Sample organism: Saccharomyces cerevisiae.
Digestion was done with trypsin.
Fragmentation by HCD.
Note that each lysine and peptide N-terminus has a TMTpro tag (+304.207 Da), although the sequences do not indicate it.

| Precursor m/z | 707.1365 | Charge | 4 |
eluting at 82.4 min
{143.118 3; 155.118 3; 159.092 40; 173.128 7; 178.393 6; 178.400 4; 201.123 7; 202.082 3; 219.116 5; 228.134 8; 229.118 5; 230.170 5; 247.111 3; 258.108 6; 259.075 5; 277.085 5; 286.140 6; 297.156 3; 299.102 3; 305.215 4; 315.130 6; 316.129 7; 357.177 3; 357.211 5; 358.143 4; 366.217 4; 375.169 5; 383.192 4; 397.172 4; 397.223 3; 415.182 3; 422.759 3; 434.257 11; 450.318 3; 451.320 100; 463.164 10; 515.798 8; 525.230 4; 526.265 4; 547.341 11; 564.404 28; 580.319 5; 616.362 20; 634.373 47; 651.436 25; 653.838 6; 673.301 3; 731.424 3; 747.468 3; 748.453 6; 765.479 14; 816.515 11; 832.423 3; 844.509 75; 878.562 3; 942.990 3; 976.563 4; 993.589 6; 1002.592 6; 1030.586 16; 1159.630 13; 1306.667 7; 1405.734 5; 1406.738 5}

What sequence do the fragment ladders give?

The precursor appears at m/z 707.1365 with charge 4+; its neutral mass is 2824.517 Da.

y ladder (C-terminus first), start = water + proton (19.018):
y1 451.320: +432.302 = K(+304.21)
y2 564.404: +113.084 = L/I
y3 651.436: +87.032 = S
y4 765.479: +114.043 = N
y5 878.562: +113.083 = L/I
y6 993.589: +115.027 = D
What remains between the final y ion and the whole peptide (MH+)? 1831.94 = residues not identified by this step

With a proton (1.007) as the starting point, the b ladder from the N-terminus reads:
b1 434.257: +433.250 = E with the terminal +304.21
b2 547.341: +113.084 = L/I
b3 634.373: +87.032 = S
b4 731.424: +97.051 = P
b5 844.509: +113.085 = L/I
b6 1030.586: +186.077 = W
b7 1159.630: +129.044 = E
b8 1306.667: +147.037 = M(+15.99)
b9 1405.734: +99.067 = V

Between the cleavages of b 1405.734 and y 993.589, by the precursor mass: 427.21 = residues not identified by this step

From these steps alone: ELSPLWEM(ox)V[427.21]DLNSLK. Leu and Ile weigh the same, so both are written L.

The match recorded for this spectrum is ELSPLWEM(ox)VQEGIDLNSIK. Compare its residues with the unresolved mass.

Gap 427.21 -> QEGI (427.207)
Total: 2824.518 Da calculated, 2824.517 Da from the precursor.

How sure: 99%
Assigned peaks:
- W immonium, 159.092
- int. LS-CO, 173.128
- int. LS, 201.123
- int. NS, 202.082
- int. M(ox)V-CO, 219.116
- int. VQ, 228.134
- int. ID, 229.118
- int. M(ox)V, 247.111
- int. QE, 258.108
- int. EM(ox)-H2O, 259.075
- int. EM(ox), 277.085
- int. GID, 286.140
- tag ion, 305.215
- int. QEG, 315.130
- int. WE, 316.129
- int. VQE, 357.177
- int. M(ox)VQ, 375.169
- int. PLW, 397.223
- int. EGID, 415.182
- b1, 434.257
- y1, 451.320
- int. WEM(ox), 463.164
- int. PLWE, 526.265
- b2, 547.341
- y2, 564.404
- b3-H2O, 616.362
- b3, 634.373
- y3, 651.436
- int. PLWEM(ox), 673.301
- b4, 731.424
- y4-H2O, 747.468
- y4-NH3, 748.453
- y4, 765.479
- a5, 816.515
- b5, 844.509
- y5, 878.562
- y6-NH3, 976.563
- y6, 993.589
- a6, 1002.592
- b6, 1030.586
- b7, 1159.630
- b8, 1306.667
- b9, 1405.734
- b9 isotope, 1406.738